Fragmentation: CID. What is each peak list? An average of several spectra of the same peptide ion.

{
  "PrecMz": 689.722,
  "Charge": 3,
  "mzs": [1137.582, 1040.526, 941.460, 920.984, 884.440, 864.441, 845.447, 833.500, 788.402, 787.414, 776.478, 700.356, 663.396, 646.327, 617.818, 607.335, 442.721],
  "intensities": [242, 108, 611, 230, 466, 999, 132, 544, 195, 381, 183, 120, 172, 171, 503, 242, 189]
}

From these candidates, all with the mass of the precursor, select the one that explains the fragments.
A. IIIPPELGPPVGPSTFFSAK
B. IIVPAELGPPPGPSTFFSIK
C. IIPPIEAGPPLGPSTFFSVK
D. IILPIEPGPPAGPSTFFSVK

(A)

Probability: 0.99
Peak labels: {"y8 2+": 442.721, "y12 2+": 617.818, "y13 2+": 646.327, "b6": 663.396, "y6": 700.356, "b7": 776.478, "b8": 833.500, "y17 2+": 864.441, "y8": 884.440, "y18 2+": 920.984, "y9": 941.460, "y10": 1040.526, "y11": 1137.582}